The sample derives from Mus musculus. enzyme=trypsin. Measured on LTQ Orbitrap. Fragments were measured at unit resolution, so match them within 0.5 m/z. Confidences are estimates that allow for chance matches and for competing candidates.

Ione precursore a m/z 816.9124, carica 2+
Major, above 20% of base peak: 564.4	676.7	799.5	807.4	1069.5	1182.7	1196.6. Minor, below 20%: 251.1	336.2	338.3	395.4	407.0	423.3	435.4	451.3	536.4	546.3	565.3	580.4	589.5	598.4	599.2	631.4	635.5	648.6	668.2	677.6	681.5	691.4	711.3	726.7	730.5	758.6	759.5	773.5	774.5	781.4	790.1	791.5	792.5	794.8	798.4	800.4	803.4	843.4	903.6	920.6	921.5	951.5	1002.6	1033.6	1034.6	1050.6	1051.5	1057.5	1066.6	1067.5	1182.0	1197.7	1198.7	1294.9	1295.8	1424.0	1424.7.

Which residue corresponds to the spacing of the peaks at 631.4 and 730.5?
Subtraction gives 99.1, which matches the residue mass of valine (V) (99.1).

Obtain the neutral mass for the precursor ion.
Mass (neutral) 1631.810 Da, computed as (m/z − 1.00728) × 2.

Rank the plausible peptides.
AHEILPELVC(+57.02)C(+57.02)SAK(+6.02) (firm)

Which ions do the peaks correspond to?
ion	m/z
y5	631.4
y6	730.5
y7	843.4
y9	1069.5
y10	1182.7
y11	1295.8
y11++	648.6
y12	1424.7
y13++	781.4
b3	338.3
b4	451.3
b5	564.4
b8	903.6
b9	1002.6
a4	423.3
a5	536.4
b5 13C	565.3

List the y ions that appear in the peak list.
y5, y6, y7, y9, y10, y11, y12 and y13.